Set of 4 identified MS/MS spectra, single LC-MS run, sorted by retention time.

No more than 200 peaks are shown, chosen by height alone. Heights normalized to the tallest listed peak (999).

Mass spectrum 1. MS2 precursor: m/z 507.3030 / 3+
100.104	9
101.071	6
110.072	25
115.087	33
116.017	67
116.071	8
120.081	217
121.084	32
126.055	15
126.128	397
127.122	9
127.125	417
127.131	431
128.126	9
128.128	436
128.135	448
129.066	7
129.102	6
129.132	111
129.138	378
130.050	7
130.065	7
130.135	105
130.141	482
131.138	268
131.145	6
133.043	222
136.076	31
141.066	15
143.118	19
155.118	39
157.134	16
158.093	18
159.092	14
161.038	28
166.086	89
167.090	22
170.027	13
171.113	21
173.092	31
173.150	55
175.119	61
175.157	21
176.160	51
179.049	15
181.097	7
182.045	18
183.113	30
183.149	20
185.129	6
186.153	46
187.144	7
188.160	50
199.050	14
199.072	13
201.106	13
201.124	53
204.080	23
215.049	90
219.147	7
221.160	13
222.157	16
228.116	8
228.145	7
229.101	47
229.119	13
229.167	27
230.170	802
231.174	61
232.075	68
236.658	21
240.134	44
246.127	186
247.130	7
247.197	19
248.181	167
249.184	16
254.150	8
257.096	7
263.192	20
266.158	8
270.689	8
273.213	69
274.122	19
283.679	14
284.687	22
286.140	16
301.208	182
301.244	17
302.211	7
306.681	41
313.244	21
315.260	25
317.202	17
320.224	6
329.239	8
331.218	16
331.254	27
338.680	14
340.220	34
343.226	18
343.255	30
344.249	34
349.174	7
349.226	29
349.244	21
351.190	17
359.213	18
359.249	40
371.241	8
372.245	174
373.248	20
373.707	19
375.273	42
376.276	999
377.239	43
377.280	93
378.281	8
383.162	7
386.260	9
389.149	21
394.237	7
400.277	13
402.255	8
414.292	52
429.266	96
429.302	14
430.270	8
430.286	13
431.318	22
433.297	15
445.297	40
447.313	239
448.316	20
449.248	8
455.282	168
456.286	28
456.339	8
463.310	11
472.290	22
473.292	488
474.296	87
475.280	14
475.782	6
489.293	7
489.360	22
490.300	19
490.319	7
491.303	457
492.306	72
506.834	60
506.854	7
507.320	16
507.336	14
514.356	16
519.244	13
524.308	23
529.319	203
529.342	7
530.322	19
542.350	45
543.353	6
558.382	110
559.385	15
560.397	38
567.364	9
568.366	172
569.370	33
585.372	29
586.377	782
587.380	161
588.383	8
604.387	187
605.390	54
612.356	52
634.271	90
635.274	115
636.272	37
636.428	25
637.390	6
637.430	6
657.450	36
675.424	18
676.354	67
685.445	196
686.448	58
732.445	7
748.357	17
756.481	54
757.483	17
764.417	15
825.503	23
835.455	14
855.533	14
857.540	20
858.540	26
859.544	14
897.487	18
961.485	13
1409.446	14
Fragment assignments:
* 126.128 = reporter ion
* 127.122 = reporter ion
* 127.125 = reporter ion
* 127.131 = reporter ion
* 128.126 = reporter ion
* 128.128 = reporter ion
* 128.135 = reporter ion
* 129.132 = reporter ion
* 129.138 = reporter ion
* 130.135 = reporter ion
* 130.141 = reporter ion
* 131.138 = reporter ion
* 131.145 = reporter ion
* 133.043 = immonium C(cam)
* 143.118 = internal VA-CO
* 171.113 = internal VA
* 173.092 = internal AT
* 201.124 = internal LD-CO
* 204.080 = internal AC[Carbamidomethyl]-CO
* 229.119 = internal LD
* 230.170 = intact tag
* 231.174 = intact tag iso1
* 232.075 = internal AC[Carbamidomethyl]
* 246.127 = internal C[Carbamidomethyl]L-CO
* 247.130 = internal C[Carbamidomethyl]L-CO iso1
* 273.213 = a1
* 274.122 = internal C[Carbamidomethyl]L
* 301.208 = b1
* 302.211 = b1 iso1
* 344.249 = a2
* 359.249 = y1-NH3
* 372.245 = b2
* 373.248 = b2 iso1
* 373.707 = y4-H2O++
* 376.276 = y1
* 377.280 = y1 iso1
* 378.281 = y1 iso2
* 389.149 = internal C[Carbamidomethyl]LD
* 445.297 = a3
* 455.282 = b3-H2O
* 456.286 = b3-H2O iso1
* 473.292 = b3
* 474.296 = b3 iso1
* 491.303 = y2
* 492.306 = y2 iso1
* 524.308 = y7++
* 558.382 = a4
* 559.385 = a4 iso1
* 568.366 = b4-H2O
* 569.370 = b4-H2O iso1
* 586.377 = b4
* 587.380 = b4 iso1
* 588.383 = b4 iso2
* 604.387 = y3
* 605.390 = y3 iso1
* 657.450 = a5
* 685.445 = b5
* 686.448 = b5 iso1
* 756.481 = b6
* 757.483 = b6 iso1
* 764.417 = y4
* 835.455 = y5
Candidate peptides:
1. [TMT6plex]-AATLVAC[Carbamidomethyl]LDK[TMT6plex]	99%
Modified residues: a TMT 6/10/11-plex tag on the N-terminus, carbamidomethylation on C7 and a TMT 6/10/11-plex tag on K10; Explained intensity: 72%; Cleavages seen: 9 of 9; Stretches of unproven order: none

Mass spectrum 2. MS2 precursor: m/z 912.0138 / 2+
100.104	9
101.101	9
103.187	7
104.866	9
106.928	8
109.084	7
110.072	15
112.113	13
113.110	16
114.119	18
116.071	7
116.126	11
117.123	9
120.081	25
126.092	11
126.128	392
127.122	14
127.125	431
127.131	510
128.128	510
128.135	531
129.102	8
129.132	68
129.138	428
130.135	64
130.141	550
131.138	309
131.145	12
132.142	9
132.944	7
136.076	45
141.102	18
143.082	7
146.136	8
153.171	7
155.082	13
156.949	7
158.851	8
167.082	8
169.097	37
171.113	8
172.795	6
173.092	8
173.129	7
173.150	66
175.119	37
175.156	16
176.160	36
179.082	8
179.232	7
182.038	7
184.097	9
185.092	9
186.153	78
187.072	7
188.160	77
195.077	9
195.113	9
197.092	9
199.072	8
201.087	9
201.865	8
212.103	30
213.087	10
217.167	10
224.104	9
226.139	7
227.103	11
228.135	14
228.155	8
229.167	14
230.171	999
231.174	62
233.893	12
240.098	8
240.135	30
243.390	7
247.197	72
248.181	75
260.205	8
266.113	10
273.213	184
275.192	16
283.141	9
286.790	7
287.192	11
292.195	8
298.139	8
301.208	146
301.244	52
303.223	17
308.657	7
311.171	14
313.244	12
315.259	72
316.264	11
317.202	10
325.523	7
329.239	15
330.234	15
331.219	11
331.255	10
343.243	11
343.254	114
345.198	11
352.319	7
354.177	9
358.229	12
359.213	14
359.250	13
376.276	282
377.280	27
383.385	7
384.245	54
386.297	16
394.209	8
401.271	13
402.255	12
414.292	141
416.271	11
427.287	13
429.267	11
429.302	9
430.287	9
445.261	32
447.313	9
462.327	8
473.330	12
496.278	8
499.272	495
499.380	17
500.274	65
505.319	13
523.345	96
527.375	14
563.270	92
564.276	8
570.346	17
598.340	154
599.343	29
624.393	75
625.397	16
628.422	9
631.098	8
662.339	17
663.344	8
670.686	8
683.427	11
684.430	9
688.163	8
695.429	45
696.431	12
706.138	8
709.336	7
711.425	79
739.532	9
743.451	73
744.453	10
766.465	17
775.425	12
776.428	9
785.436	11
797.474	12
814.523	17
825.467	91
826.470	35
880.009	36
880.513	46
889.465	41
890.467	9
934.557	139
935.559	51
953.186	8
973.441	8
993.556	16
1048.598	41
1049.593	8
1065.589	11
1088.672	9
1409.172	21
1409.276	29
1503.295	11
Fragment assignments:
* 120.081 = immonium F
* 126.128 = reporter ion
* 127.122 = reporter ion
* 127.125 = reporter ion
* 127.131 = reporter ion
* 128.128 = reporter ion
* 128.135 = reporter ion
* 129.132 = reporter ion
* 129.138 = reporter ion
* 130.135 = reporter ion
* 130.141 = reporter ion
* 131.138 = reporter ion
* 131.145 = reporter ion
* 132.142 = reporter ion iso1
* 230.171 = intact tag
* 231.174 = intact tag iso1
* 240.135 = internal PAA
* 273.213 = a1
* 283.141 = internal NPA
* 301.208 = b1
* 311.171 = internal PAAA
* 354.177 = internal NPAA
* 359.250 = y1-NH3
* 376.276 = y1
* 377.280 = y1 iso1
* 384.245 = b2-CH4SO
* 499.272 = b3-CH4SO
* 500.274 = b3-CH4SO iso1
* 523.345 = y2
* 563.270 = b3
* 564.276 = b3 iso1
* 598.340 = b4-CH4SO
* 599.343 = b4-CH4SO iso1
* 624.393 = y3
* 625.397 = y3 iso1
* 662.339 = b4
* 663.344 = b4 iso1
* 695.429 = y4
* 696.431 = y4 iso1
* 711.425 = b5-CH4SO
* 766.465 = y5
* 775.425 = b5
* 776.428 = b5 iso1
* 825.467 = b6-CH4SO
* 826.470 = b6-CH4SO iso1
* 880.009 = prec-CH4SO++
* 880.513 = prec-CH4SO++ iso1
* 889.465 = b6
* 890.467 = b6 iso1
* 934.557 = y7
* 935.559 = y7 iso1
* 993.556 = b8-CH4SO
* 1048.598 = y8
* 1049.593 = y8 iso1
Candidate peptides:
1. [TMT6plex]-AM[Oxidation]DVLNPAAATFK[TMT6plex]	99%
Modified residues: a TMT 6/10/11-plex tag on the N-terminus, oxidation on M2 and a TMT 6/10/11-plex tag on K13; Explained intensity: 77%; Cleavages seen: 10 of 12; Stretches of unproven order: M2-D3, P7-A8

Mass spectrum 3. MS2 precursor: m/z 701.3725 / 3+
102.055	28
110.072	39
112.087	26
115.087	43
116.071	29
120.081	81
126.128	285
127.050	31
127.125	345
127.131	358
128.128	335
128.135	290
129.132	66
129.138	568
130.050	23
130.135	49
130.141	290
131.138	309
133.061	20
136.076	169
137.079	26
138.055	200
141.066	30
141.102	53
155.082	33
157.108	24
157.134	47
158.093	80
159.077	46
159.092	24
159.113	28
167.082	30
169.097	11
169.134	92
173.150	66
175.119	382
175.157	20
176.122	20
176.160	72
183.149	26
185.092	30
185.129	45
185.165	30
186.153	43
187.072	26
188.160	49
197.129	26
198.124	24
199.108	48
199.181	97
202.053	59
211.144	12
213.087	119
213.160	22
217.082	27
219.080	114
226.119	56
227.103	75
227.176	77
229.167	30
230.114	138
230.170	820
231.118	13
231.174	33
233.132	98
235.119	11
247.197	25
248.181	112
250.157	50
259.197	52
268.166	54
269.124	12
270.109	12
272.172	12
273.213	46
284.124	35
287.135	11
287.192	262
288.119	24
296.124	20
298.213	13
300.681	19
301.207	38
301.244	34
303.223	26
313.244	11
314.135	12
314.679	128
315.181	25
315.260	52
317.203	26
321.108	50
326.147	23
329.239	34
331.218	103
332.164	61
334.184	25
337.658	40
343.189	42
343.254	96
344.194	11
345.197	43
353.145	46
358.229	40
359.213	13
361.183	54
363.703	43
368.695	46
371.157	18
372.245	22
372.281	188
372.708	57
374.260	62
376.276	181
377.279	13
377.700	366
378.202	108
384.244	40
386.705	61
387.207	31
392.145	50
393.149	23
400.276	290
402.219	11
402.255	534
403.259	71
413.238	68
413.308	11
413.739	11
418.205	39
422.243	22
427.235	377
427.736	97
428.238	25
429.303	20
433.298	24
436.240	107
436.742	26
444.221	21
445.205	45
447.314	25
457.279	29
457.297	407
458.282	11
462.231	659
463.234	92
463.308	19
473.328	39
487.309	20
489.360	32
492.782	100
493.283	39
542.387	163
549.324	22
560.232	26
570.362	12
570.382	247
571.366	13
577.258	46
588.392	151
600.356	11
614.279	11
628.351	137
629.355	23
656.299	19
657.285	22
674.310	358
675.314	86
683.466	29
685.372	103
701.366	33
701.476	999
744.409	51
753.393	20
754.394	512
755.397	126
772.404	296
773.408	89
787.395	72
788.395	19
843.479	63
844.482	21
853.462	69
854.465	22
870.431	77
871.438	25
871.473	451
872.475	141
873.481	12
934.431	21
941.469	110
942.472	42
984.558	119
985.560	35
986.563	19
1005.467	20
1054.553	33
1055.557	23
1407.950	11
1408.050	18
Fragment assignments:
* 102.055 = immonium E
* 112.087 = immonium R-NH3
* 126.128 = reporter ion
* 127.125 = reporter ion
* 127.131 = reporter ion
* 128.128 = reporter ion
* 128.135 = reporter ion
* 129.132 = reporter ion
* 129.138 = reporter ion
* 130.135 = reporter ion
* 130.141 = reporter ion
* 131.138 = reporter ion
* 157.108 = y1-H2O
* 158.093 = y1-NH3
* 175.119 = y1
* 176.122 = y1 iso1
* 230.170 = intact tag
* 231.174 = intact tag iso1
* 270.109 = internal TGE-H2O
* 284.124 = internal PEG
* 287.135 = y2-NH3
* 288.119 = internal TGE
* 296.124 = internal PDT-H2O
* 298.213 = internal ILA
* 303.223 = a1
* 314.135 = internal PDT
* 331.218 = b1
* 332.164 = internal LAM[Oxidation]
* 337.658 = y6++
* 361.183 = y3
* 371.157 = internal PEGS
* 374.260 = a2
* 384.244 = b2-H2O
* 402.255 = b2
* 403.259 = b2 iso1
* 444.221 = y4-H2O
* 445.205 = y4-NH3
* 462.231 = y4
* 463.234 = y4 iso1
* 560.232 = y5-NH3
* 577.258 = y5
* 600.356 = a4
* 628.351 = b4
* 629.355 = b4 iso1
* 656.299 = y6-H2O
* 657.285 = y6-NH3
* 674.310 = y6
* 675.314 = y6 iso1
* 685.372 = b5
* 744.409 = a6
* 754.394 = b6-H2O
* 755.397 = b6-H2O iso1
* 772.404 = b6
* 773.408 = b6 iso1
* 787.395 = y7
* 788.395 = y7 iso1
* 843.479 = a7
* 844.482 = a7 iso1
* 853.462 = b7-H2O
* 854.465 = b7-H2O iso1
* 870.431 = y8-CH4SO
* 871.438 = y8-CH4SO iso1
* 871.473 = b7
* 872.475 = b7 iso1
* 873.481 = b7 iso2
* 934.431 = y8
* 941.469 = y9-CH4SO
* 942.472 = y9-CH4SO iso1
* 984.558 = b8
* 985.560 = b8 iso1
* 986.563 = b8 iso2
* 1005.467 = y9
* 1054.553 = y10-CH4SO
* 1055.557 = y10-CH4SO iso1
Candidate peptides:
1. [TMT6plex]-TAPEGSVILAM[Oxidation]LPDTGER	99%
Modified residues: a TMT 6/10/11-plex tag on the N-terminus and oxidation on M11; Explained intensity: 52%; Cleavages seen: 15 of 17; Stretches of unproven order: P3-E4, G16-E17

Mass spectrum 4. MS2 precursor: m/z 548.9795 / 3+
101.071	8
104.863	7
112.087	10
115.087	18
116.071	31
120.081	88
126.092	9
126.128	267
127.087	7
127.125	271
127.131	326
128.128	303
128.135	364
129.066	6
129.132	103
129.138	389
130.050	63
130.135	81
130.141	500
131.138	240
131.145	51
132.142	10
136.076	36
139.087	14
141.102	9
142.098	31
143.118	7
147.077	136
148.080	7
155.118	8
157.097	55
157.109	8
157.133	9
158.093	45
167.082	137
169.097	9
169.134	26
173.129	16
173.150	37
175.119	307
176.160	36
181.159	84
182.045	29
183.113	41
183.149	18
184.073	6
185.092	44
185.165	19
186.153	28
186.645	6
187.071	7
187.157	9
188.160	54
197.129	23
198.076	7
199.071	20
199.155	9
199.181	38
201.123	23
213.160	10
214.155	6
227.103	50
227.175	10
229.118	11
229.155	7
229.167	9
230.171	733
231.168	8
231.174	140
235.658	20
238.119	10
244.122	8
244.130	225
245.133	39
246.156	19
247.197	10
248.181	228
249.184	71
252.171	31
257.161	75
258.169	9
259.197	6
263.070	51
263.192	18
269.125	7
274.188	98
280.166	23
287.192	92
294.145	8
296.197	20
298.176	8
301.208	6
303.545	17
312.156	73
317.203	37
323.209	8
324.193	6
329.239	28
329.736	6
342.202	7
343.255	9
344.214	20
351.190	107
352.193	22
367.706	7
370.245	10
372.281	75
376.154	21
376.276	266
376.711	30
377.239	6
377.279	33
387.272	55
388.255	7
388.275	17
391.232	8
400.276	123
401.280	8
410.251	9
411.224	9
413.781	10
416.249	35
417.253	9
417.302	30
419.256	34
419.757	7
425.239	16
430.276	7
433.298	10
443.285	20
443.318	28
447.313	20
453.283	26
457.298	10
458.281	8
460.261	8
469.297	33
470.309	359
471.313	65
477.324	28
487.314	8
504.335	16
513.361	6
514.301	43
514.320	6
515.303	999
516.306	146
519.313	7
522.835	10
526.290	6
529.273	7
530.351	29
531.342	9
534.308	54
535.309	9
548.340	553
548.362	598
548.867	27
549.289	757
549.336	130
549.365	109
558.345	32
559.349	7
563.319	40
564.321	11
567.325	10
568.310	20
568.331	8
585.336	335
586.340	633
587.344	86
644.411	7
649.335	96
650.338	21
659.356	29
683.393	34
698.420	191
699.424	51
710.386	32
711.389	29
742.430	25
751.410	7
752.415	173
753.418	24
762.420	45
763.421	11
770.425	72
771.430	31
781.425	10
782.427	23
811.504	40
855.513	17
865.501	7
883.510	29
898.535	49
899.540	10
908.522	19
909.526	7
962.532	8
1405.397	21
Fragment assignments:
* 112.087 = immonium R-NH3
* 126.128 = reporter ion
* 127.125 = reporter ion
* 127.131 = reporter ion
* 128.128 = reporter ion
* 128.135 = reporter ion
* 129.132 = reporter ion
* 129.138 = reporter ion
* 130.135 = reporter ion
* 130.141 = reporter ion
* 131.138 = reporter ion
* 131.145 = reporter ion
* 132.142 = reporter ion iso1
* 157.109 = y1-H2O
* 158.093 = y1-NH3
* 175.119 = y1
* 230.171 = intact tag
* 231.174 = intact tag iso1
* 257.161 = y2-NH3
* 259.197 = a1
* 274.188 = y2
* 280.166 = internal PSL-H2O
* 287.192 = b1
* 298.176 = internal PSL
* 342.202 = internal LLD
* 370.245 = y3-NH3
* 372.281 = a2
* 376.154 = internal LDM[Oxidation]
* 387.272 = y3
* 388.275 = y3 iso1
* 400.276 = b2
* 401.280 = b2 iso1
* 470.309 = y4-CH4SO
* 471.313 = y4-CH4SO iso1
* 487.314 = a3
* 515.303 = b3
* 516.306 = b3 iso1
* 526.290 = internal PSLLD
* 534.308 = y4
* 535.309 = y4 iso1
* 558.345 = a4
* 559.349 = a4 iso1
* 585.336 = y5-CH4SO
* 586.340 = b4
* 587.344 = b4 iso1
* 649.335 = y5
* 650.338 = y5 iso1
* 683.393 = b5
* 698.420 = y6-CH4SO
* 699.424 = y6-CH4SO iso1
* 742.430 = a6
* 752.415 = b6-H2O
* 753.418 = b6-H2O iso1
* 762.420 = y6
* 763.421 = y6 iso1
* 770.425 = b6
* 771.430 = b6 iso1
* 811.504 = y7-CH4SO
* 855.513 = a7
* 865.501 = b7-H2O
* 883.510 = b7
* 898.535 = y8-CH4SO
* 899.540 = y8-CH4SO iso1
* 962.532 = y8
Candidate peptides:
1. [TMT6plex]-GLDAPSLLDM[Oxidation]IVR	99%
Modified residues: a TMT 6/10/11-plex tag on the N-terminus and oxidation on M10; Explained intensity: 59%; Cleavages seen: 12 of 12; Stretches of unproven order: none

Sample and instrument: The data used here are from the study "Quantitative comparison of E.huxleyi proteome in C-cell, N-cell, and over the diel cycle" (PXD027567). The sample originates from Emiliania huxleyi. Proteolysis was carried out with trypsin. Mass spectrometer Q Exactive HF, fragmentation HCD.